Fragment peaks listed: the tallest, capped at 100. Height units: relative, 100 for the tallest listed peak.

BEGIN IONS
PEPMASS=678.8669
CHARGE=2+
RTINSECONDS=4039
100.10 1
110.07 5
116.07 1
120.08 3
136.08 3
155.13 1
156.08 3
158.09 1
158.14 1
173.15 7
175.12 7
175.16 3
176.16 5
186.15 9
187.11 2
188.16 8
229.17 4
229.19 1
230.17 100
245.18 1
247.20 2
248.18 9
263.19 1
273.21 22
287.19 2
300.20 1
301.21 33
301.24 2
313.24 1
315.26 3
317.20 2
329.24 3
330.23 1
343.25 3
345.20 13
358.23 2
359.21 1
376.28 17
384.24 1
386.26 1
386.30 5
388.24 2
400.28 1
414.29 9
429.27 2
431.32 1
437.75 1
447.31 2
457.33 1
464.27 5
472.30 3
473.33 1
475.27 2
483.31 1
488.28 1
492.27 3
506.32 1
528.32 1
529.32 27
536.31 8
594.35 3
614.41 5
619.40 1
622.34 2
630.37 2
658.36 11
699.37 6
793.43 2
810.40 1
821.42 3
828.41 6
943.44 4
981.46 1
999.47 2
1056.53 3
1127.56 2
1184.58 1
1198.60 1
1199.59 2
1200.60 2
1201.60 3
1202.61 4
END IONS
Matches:
* (+229.16)-AIDEYC(+57.02)K(+229.16), 99%
Modifications: a TMT 6/10/11-plex tag on the N-terminus, carbamidomethylation on C6 and a TMT 6/10/11-plex tag on K7
Precursor mass error: +2.3 ppm
Bonds covered: 6 of 6
Precursor neutral mass: 1355.719 Da
Fragment assignments:
230.17 → whole tag
301.21 → b1
529.32 → b3
273.21 → a1
376.28 → y1
658.36 → b4
414.29 → b2
536.31 → y2
699.37 → y3
828.41 → y4
386.30 → a2
943.44 → y5
1056.53 → y6
136.08 → imm(Y)
821.42 → b5
630.37 → a4
793.43 → a5
810.40 → y4-H2O
981.46 → b6

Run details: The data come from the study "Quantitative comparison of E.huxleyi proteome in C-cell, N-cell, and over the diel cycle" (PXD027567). Taxon: Emiliania huxleyi. Digestion of the proteins employed trypsin. For these measurements the instrument was Q Exactive HF and fragmentation was done by HCD.